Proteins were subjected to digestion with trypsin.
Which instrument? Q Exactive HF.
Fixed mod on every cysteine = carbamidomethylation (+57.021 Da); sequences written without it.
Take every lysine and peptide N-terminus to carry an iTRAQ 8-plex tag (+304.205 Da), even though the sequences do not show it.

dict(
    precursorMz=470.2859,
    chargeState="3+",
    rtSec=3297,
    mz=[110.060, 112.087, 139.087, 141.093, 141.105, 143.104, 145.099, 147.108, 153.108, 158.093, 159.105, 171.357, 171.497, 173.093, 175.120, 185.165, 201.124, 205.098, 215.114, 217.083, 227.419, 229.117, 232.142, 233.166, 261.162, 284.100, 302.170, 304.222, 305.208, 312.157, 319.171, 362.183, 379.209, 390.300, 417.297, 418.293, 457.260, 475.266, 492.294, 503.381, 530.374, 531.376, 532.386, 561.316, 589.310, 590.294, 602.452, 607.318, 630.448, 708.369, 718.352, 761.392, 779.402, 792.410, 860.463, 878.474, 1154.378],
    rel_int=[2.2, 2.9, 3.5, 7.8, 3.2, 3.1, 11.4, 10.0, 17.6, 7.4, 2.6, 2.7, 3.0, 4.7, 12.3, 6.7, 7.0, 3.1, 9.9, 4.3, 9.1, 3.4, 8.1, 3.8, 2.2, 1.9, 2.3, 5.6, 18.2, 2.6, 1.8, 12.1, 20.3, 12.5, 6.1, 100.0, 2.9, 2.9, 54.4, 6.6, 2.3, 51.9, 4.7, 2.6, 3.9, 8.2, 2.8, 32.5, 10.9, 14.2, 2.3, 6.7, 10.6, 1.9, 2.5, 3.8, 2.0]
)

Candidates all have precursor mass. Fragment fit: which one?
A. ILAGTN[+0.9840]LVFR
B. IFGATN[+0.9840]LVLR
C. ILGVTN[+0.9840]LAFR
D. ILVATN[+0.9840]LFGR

Answer: D
The b and y ion matches total 4 for A, 2 for B, 4 for C and 11 for D.

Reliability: 99%
Explained peaks: 112.087 [R-NH3 immonium], 158.093 [y1-NH3], 173.093 [int(AT)], 175.120 [y1], 201.124 [int(N[+0.9840]L-CO)], 205.098 [int(FG)], 215.114 [y2-NH3], 217.083 [int(TN[+0.9840])], 229.117 [int(N[+0.9840]L)], 232.142 [y2], 233.166 [int(LF-CO)], 261.162 [int(LF)], 362.183 [y3-NH3], 379.209 [y3], 390.300 [a1], 418.293 [b1], 475.266 [y4-NH3], 492.294 [y4], 503.381 [a2], 531.376 [b2], 590.294 [y5-NH3], 602.452 [a3], 607.318 [y5], 630.448 [b3], 708.369 [y6], 761.392 [y7-H2O], 779.402 [y7], 860.463 [y8-H2O], 878.474 [y8]